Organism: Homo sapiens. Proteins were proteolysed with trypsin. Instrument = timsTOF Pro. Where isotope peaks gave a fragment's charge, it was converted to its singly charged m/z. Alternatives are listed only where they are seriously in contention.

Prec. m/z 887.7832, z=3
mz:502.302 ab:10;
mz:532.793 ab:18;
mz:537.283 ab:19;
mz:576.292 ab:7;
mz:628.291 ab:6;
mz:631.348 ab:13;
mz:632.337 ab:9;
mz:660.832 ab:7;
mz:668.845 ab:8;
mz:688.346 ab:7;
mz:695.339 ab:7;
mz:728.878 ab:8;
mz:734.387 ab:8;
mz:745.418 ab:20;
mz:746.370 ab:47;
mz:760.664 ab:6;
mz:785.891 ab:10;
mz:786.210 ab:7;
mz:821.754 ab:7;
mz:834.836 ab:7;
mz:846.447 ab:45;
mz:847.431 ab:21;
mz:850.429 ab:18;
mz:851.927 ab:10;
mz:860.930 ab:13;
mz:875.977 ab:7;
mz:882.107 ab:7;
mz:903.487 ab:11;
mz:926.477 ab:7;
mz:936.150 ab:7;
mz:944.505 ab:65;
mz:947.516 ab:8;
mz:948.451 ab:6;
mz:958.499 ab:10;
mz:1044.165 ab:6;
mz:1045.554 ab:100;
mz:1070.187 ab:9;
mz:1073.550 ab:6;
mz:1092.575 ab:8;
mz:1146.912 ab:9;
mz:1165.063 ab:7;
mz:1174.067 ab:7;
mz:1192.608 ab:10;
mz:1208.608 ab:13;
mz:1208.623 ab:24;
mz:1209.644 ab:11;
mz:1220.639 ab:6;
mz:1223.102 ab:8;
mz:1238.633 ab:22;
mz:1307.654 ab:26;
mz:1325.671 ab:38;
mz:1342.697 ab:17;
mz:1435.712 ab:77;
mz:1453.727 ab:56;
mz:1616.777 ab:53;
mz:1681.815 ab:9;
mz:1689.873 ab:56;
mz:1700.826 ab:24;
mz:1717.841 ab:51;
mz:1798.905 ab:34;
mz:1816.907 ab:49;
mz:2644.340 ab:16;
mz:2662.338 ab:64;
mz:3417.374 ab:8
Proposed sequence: PIHHFLGTSTFSQYTVVDENAVAK
Match confidence: favoured
Alternatives: IPHHFLGTSTFSQYTVVDENAVAK (outside chance)
The peaks leave doubt about the order of one residue pair.
Assigned peaks, taking the likeliest candidate: y5+ (502.30), y6+ (631.35), y7+ (746.37), y9+ (944.51), y10+ (1045.55), y11+ (1208.62), y12++ (668.85), y14++ (785.89), b5+ (632.34), b6+ (745.42), b8+ (903.49), b11+ (1238.63), b12+ (1325.67), b13+ (1453.73), b14+ (1616.78), b15+ (1717.84), b16+ (1816.91), b17++ (958.50), b10-H2O+ (1073.55), b10-H2O++ (537.28), b11-H2O+ (1220.64), b12-H2O+ (1307.65), b13-H2O+ (1435.71), b15-NH3+ (1700.83), b15-H2O++ (850.43), b16-H2O+ (1798.91), precursor-NH3+++ (882.11)